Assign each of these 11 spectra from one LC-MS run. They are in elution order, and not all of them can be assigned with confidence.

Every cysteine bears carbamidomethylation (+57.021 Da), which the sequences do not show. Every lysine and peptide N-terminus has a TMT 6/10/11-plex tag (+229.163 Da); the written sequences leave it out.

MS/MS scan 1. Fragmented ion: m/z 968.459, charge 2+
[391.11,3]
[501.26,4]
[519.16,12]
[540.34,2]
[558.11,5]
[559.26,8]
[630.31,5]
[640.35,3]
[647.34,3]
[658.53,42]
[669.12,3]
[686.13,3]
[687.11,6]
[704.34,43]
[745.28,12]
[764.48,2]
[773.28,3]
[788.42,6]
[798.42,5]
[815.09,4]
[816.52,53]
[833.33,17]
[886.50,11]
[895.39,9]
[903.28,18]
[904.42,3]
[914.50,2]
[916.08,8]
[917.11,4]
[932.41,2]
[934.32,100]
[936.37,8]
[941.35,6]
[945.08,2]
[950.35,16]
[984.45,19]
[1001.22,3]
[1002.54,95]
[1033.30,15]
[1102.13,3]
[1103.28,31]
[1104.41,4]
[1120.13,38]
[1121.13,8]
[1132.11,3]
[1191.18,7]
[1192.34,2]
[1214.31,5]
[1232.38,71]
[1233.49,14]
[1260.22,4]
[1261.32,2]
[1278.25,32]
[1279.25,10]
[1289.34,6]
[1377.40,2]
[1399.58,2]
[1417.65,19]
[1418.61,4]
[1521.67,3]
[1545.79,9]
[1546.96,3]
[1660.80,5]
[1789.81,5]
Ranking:
  GQGSVSASVTEGQQN(+0.98)EQ: 98%
Backbone bonds with an ion: 14 of 16 | Residues the ladder does not order: G1-Q2, G3-S4
Fragment matches:
y3	391.11
y4-H2O	501.26
y4	519.16
b4	559.26
b5-H2O	640.35
y5	647.34
b5	658.53
y6-H2O	686.13
y6-NH3	687.11
y6	704.34
b6	745.28
a7	788.42
b7-H2O	798.42
b7	816.52
y7	833.33
b8-NH3	886.50
b8	903.28
b8 13C	904.42
y8	934.32
b9-H2O	984.45
b9	1002.54
y9	1033.30
b10 or y10-NH3	1103.28
y10	1120.13
y10 13C	1121.13
b11	1232.38
b11 13C	1233.49
y12	1278.25
y12 13C	1279.25
y13	1377.40
b13-H2O	1399.58
b13	1417.65
b13 13C	1418.61
y15	1521.67
b14	1545.79
b14 13C	1546.96
b15	1660.80
b16	1789.81

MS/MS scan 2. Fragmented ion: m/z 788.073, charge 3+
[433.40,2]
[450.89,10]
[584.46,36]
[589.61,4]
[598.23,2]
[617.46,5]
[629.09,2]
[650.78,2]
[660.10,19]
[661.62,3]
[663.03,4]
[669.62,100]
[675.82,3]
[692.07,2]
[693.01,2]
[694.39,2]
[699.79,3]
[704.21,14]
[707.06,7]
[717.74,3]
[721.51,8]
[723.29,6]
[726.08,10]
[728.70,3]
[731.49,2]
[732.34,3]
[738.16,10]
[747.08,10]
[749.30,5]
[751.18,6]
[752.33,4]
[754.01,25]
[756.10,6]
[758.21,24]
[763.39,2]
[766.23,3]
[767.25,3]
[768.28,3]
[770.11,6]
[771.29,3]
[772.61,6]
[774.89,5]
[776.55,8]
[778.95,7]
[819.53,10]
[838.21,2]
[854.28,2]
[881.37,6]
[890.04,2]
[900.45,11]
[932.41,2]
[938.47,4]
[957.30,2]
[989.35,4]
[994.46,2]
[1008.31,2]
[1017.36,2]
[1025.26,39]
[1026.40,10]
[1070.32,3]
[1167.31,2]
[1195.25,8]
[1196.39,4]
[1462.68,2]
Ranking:
  VGPP(+15.99)GSNGNP(+15.99)GPP(+15.99)GP(+15.99)P(+15.99)GPSGK: 55%
  VGP(+15.99)PGSNGNP(+15.99)GPP(+15.99)GP(+15.99)P(+15.99)GPSGK: 10%
  something unlisted: 35%
Fragment matches (top candidate):
y7 2+	450.89
y10 2+	584.46
y12-H2O 2+	660.10
y12 2+	669.62
y13 2+	726.08
b7	854.28
y7	900.45
b9	1025.26
b9 13C	1026.40
y9	1070.32
b11	1195.25
b11 13C	1196.39
b14	1462.68

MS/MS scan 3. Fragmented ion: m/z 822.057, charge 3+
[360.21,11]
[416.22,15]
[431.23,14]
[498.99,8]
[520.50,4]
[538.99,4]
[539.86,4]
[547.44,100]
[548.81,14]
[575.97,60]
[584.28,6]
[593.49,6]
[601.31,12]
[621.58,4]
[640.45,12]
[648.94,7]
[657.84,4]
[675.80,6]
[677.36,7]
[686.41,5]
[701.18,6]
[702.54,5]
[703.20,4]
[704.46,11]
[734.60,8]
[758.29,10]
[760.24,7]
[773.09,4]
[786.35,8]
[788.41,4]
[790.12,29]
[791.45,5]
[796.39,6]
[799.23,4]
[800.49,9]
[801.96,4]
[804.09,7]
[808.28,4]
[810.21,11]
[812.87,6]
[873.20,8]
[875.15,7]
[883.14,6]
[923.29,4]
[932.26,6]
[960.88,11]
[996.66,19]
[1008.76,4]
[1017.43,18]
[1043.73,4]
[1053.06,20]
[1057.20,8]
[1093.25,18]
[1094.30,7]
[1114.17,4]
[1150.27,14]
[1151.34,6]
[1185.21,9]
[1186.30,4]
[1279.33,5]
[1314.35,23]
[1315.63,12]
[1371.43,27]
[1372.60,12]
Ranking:
  GEP(+15.99)GDDGPSGAEGPP(+15.99)GPQGLAGQR: 70%
  something unlisted: 30%
Fragment matches:
y3	360.21
b2	416.22
y4	431.23
y10 2+	498.99
y11 2+	547.44
y12 2+	575.97
y6-NH3	584.28
y6	601.31
y13 2+	640.45
b12 2+	657.84
y14 2+	675.80
b13-H2O 2+	677.36
b13 2+	686.41
b5	701.18
y15 2+	704.46
b14 2+	734.60
b15 2+	791.45
y17 2+	796.39
y8-H2O	808.28
b7	873.20
b19 2+	960.88
y10	996.66
b20 2+	1017.43
b21 2+	1053.06
b9	1057.20
y11	1093.25
y11 13C	1094.30
y12	1150.27
y12 13C	1151.34
b11	1185.21
b11 13C	1186.30
b12	1314.35
b13	1371.43
b13 13C	1372.60

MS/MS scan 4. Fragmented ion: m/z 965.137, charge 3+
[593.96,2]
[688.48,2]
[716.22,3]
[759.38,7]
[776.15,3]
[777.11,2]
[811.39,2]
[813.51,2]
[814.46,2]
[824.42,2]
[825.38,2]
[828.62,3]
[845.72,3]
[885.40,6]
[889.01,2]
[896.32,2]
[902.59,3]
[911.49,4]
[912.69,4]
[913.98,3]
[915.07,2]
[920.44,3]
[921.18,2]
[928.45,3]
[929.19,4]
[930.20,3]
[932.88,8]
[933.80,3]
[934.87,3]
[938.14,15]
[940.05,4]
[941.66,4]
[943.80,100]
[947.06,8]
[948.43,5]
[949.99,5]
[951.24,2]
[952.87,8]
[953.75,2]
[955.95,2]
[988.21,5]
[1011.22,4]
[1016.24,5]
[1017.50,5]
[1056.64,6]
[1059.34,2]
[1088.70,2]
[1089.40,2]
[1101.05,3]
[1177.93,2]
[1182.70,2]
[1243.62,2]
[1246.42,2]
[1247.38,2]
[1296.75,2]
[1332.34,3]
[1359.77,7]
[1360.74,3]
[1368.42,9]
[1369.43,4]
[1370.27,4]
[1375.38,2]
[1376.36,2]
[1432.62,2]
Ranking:
  AVESCPDEEEGPFSLPEEERK isolated at M+1: 40%
  something unlisted: 60%
Fragment matches:
y14-H2O 2+	943.80
y18 2+	1182.70
b9	1246.42
b9 13C	1247.38
y20 2+	1296.75
b11	1432.62

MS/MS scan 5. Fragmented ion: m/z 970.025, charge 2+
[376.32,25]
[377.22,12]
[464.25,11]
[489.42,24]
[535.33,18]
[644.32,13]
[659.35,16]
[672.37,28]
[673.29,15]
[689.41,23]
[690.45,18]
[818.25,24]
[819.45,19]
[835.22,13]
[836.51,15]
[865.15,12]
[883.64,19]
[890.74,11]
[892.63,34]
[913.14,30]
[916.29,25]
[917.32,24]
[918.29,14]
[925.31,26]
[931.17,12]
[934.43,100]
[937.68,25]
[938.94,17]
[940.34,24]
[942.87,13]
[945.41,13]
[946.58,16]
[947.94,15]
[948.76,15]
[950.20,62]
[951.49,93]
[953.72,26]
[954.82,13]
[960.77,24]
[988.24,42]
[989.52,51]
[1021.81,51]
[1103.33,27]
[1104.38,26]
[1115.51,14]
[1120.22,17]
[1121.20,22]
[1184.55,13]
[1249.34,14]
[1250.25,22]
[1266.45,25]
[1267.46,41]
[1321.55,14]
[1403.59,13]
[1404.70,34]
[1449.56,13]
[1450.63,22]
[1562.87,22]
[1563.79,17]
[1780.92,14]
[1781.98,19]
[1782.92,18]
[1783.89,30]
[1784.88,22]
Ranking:
  FSAHYDAVEAELK isolated at M+1: 99%
Backbone bonds with an ion: 8 of 12 | Residues the ladder does not order: F1-S2, A7-V8, A10-E11, L12-K13
Fragment matches:
b2	464.25
b3	535.33
b4 or y4-NH3	672.37
y4	689.41
y5	818.25
b5	835.22
b6	950.20
y7	988.24
y8	1103.33
b8	1120.22
b9	1249.34
y9	1266.45
y10	1403.59
b11	1449.56

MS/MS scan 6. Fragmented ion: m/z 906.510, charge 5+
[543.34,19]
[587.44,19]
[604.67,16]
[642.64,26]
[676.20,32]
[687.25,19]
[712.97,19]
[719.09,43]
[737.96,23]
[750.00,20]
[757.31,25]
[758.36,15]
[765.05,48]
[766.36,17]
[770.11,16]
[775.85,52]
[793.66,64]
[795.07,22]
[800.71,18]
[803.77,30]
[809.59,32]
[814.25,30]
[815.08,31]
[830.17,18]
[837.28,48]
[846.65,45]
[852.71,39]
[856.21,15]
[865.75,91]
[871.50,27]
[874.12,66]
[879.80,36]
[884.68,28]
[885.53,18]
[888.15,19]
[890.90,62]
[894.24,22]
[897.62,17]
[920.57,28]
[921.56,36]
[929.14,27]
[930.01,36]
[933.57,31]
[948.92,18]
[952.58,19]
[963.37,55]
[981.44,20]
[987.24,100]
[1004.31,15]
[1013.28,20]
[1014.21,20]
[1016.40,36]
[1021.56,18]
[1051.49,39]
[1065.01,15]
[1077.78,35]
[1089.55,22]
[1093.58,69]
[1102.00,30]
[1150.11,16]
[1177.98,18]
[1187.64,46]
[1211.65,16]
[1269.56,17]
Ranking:
  KPLVTGSKEPSITQGNTEDQGSGPSETKPVVSISR isolated at M+1: 98%
Backbone bonds with an ion: 10 of 34 | Residues the ladder does not order: P2-K8, E9-I12, T13-Q14, G15-N16, D19-S22, P24-K28, P29-R35
Fragment matches:
y5-H2O	543.34
b1	587.44
b8 2+	750.00
y7	757.31
y7 13C	758.36
y12 2+	765.05
y13 2+	793.66
b17 3+	809.59
b18 3+	852.71
b12 2+	963.37
y17 2+	987.24
y18 2+	1051.49
b14 2+	1077.78
y19 2+	1102.00
y21 2+	1187.64

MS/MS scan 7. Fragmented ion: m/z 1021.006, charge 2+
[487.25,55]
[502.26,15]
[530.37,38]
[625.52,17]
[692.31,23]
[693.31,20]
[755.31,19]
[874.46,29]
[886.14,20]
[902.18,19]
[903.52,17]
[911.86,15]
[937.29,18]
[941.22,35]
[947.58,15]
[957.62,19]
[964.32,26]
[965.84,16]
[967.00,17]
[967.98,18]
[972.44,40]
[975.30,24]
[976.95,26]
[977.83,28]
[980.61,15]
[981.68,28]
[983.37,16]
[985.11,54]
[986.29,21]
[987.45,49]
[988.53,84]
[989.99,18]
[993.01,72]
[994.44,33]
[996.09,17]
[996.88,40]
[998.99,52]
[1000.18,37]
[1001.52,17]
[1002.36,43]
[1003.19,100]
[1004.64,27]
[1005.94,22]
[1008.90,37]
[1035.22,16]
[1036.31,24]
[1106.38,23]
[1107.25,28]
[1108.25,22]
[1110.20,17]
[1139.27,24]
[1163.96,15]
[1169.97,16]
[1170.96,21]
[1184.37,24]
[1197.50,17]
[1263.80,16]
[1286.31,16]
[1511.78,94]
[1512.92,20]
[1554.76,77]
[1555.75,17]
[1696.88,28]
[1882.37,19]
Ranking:
  DGQPGAFTCYLDAGLAR: 80%
  something unlisted: 20%
Fragment matches:
y5	487.25
a3	502.26
b3	530.37
b6	755.31
a7	874.46
y14	1511.78
y14 13C	1512.92
b12	1554.76
b12 13C	1555.75
y16	1696.88

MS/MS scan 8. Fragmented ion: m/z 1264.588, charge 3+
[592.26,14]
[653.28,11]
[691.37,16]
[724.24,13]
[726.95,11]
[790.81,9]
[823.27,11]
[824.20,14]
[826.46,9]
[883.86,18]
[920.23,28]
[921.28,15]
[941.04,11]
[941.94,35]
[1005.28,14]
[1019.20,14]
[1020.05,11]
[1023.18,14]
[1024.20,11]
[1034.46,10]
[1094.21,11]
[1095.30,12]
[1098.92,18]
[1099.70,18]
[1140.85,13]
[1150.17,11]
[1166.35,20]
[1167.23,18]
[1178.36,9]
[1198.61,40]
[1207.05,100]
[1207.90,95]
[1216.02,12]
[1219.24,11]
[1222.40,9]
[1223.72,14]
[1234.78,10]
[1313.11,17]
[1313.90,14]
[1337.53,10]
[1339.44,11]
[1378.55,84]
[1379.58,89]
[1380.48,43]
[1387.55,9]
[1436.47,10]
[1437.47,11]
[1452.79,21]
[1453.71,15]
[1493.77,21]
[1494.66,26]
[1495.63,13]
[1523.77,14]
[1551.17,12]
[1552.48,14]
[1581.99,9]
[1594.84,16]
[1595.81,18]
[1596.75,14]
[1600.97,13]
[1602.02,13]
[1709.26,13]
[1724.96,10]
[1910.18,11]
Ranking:
  ASAGHAVSIAQDDAGADDWETDPDFVN(+0.98)DVSEK: 85%
  something unlisted: 15%
Backbone bonds with an ion: 19 of 31 | Residues the ladder does not order: A1-H5, S8-D12, P23-D24, F25-V26, S30-K32
Fragment matches:
y3	592.26
b5	653.28
y4	691.37
b6	724.24
b13 2+	726.95
b15 2+	790.81
b7	823.27
b16 2+	826.46
b17 2+	883.86
b18 2+	941.94
b19 2+	1034.46
b20 2+	1098.92
b22 2+	1207.05
b24 2+	1313.11
b12	1337.53
y10	1379.58
y10 13C	1380.48
b26 2+	1436.47
b13	1452.79
b13 13C	1453.71
b27 2+	1493.77
y11	1494.66
y11 13C	1495.63
b14	1523.77
b28 2+	1551.17
y12	1595.81
y12 13C	1596.75
b29 2+	1600.97
y13	1724.96

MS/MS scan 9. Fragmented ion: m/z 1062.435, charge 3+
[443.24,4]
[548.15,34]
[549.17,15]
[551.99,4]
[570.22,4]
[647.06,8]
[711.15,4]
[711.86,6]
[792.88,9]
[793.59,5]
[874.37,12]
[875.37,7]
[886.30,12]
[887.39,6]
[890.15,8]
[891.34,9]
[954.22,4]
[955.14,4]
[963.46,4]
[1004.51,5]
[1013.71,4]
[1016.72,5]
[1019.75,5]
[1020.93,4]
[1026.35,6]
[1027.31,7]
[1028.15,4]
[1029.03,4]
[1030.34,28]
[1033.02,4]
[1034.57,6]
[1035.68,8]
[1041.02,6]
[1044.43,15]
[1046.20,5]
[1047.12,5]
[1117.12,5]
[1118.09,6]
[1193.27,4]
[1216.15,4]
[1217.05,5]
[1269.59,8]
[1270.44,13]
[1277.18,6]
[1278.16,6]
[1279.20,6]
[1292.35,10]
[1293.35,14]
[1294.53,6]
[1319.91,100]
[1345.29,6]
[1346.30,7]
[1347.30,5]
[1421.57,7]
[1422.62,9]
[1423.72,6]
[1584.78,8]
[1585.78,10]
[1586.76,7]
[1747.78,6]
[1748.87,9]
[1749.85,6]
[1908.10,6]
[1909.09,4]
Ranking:
  NEDGQICFVEYYCCPDEEVPESES isolated at M+1: 90%
Backbone bonds with an ion: 11 of 23 | Residues the ladder does not order: N1-I6, P15-E18, P20-S24
Fragment matches:
y5	548.15
y5 13C	549.17
b3-H2O	570.22
y6	647.06
b11 2+	792.88
b12 2+	874.37
b6	886.30
b6 13C	887.39
b13 2+	954.22
b14 2+	1034.57
b7	1046.20
b8	1193.27
b18 2+	1269.59
b9	1292.35
b10	1421.57
b11	1584.78
b11 13C	1585.78
b12	1747.78

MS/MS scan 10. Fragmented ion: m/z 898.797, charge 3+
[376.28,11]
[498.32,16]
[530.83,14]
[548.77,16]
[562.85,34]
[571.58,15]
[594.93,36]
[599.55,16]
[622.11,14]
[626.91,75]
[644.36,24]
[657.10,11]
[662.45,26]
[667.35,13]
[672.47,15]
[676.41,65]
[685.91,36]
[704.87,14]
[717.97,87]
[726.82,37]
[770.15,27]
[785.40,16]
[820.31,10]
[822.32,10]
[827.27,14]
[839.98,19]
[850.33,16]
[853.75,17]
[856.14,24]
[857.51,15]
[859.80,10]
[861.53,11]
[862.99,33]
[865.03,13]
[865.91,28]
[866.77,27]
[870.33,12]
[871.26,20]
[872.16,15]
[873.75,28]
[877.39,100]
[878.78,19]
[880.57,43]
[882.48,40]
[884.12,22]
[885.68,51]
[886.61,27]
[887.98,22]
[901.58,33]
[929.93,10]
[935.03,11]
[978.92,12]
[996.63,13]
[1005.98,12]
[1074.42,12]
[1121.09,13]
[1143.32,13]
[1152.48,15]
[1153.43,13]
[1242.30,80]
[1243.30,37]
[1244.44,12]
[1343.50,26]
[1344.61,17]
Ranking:
  GLTM(+15.99)LD(-18.01)HEQVTPEDPGAQFLIR: 20%
  GLT(-18.01)M(+15.99)LDHEQVTPEDPGAQFLIR: 15%
  something unlisted: 65%
Fragment matches (top candidate):
b7 2+	498.32
b8 2+	562.85
y11 2+	622.11
b9 2+	626.91
y12 2+	672.47
y5	676.41
b11-H2O 2+	717.97
b11 2+	726.82
b13 2+	839.98
y15 2+	850.33
y8	901.58
b18 2+	1074.42
y12	1343.50
y12 13C	1344.61

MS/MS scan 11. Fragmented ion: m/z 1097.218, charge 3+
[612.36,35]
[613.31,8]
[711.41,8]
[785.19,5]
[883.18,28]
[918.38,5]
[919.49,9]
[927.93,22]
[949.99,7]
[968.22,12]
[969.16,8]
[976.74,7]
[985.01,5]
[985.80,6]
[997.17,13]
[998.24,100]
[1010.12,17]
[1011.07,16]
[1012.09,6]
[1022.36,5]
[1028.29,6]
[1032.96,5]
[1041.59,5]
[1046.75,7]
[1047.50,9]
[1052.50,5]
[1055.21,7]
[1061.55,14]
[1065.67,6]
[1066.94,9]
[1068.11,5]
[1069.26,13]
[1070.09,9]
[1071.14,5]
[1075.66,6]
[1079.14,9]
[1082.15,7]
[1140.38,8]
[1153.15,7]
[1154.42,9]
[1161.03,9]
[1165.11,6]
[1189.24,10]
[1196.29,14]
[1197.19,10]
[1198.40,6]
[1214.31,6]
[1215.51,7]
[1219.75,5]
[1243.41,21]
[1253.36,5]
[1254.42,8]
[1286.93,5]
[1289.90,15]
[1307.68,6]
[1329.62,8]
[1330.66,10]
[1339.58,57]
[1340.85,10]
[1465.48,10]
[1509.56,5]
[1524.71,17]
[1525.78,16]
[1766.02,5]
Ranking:
  M(+15.99)SVYNAVGEGPSSPPQEVFVGEAVPTAAPR isolated at M+1: 65%
  M(+15.99)SVYNAVGEGPSSPPQ(+0.98)EVFVGEAVPTAAPR: 15%
  M(+15.99)SVYN(+0.98)AVGEGPSSPPQEVFVGEAVPTAAPR: 5%
Fragment matches (top candidate):
y6	612.36
y6 13C	613.31
y7	711.41
y17 2+ or a6	883.18
y10	968.22
y10 13C	969.16
b7	1010.12
y21 2+	1046.75
b20 2+	1161.03
b21 2+ or y24 2+	1189.24
b9	1196.29
b9 13C	1197.19
y12	1214.31
b10	1253.36
b23 2+	1289.90
b24 2+	1339.58
b13	1524.71
b13 13C	1525.78

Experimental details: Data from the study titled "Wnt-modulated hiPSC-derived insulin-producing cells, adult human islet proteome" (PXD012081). Organism of origin: Homo sapiens. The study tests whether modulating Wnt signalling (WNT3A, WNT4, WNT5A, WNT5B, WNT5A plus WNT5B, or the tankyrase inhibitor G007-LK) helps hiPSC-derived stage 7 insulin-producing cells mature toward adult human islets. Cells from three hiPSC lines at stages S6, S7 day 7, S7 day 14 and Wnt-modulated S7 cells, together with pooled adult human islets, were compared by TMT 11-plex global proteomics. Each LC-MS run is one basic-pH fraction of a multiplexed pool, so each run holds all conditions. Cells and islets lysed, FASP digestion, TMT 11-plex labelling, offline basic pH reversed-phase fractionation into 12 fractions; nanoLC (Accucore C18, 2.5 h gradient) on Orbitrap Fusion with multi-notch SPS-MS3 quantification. Recorded for this sample: run type: fraction series; material: hiPSC-derived pancreatic endocrine cells and adult pancreatic islets (mixed in TMT pool); extract: basic pH reversed-phase peptide fraction. The peptides come from proteins digested with trypsin. Fragmentation: CID; instrument: Orbitrap Fusion. The fragment scans are low resolution (about ±0.5 m/z).